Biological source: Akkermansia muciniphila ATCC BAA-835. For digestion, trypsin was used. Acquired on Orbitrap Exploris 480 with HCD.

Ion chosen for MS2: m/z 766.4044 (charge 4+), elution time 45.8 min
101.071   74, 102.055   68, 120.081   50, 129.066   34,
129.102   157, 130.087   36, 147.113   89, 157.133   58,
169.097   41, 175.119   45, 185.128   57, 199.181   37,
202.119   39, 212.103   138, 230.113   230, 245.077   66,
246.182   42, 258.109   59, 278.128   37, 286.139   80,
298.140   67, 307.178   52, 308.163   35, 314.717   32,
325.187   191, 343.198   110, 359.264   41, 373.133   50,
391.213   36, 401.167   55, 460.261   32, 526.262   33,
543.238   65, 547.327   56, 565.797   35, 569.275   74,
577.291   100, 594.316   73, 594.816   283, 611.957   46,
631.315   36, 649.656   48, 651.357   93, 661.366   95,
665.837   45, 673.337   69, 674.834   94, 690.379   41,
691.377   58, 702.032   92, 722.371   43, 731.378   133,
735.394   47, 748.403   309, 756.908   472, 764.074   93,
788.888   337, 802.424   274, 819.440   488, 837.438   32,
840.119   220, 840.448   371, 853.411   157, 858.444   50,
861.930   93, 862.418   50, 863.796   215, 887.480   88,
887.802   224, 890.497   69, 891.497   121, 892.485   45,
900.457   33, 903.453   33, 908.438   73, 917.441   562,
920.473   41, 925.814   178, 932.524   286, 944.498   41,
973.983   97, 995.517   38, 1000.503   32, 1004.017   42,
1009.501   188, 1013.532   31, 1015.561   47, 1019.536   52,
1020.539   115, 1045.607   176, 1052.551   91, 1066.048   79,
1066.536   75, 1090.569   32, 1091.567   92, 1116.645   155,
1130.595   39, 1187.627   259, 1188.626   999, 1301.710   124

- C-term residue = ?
  Residue: lysine (K).

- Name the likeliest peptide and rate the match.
  SMKLKDQLADMSLDEQIALLASNGMLVK
Reliability: confident, 99%

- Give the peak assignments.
  147.113	y1
246.182	y2
359.264	y3
547.327	y5
661.366	y6
748.403	y7
819.440	y8
932.524	y9
1045.607	y10
1116.645	y11
460.261	b4
1015.561	b9
1130.595	b10
565.797	b10^2+
631.315	b11^2+
674.834	b12^2+
731.378	b13^2+
788.888	b14^2+
526.262	b14^3+
853.411	b15^2+
569.275	b15^3+
917.441	b16^2+
611.957	b16^3+
973.983	b17^2+
649.656	b17^3+
1009.501	b18^2+
673.337	b18^3+
1066.048	b19^2+
858.444	b24^3+
129.102	y1-H2O
130.087	y1-NH3
892.485	y17-H2O^2+
722.371	b13-H2O^2+
908.438	b16-H2O^2+
1000.503	b18-H2O^2+
373.133	int DEQ
101.071	imm(Q)
102.055	imm(E)
Probable co-eluting peptide: QTLPAESLIWICR [z=2] - y1 175.119, b2 230.113, y2 278.128, b3 343.198, y3 391.213, y4 577.291, y5 690.379, b8 840.448, y7 890.497, y8 1019.536, y9 1090.569, y10 1187.627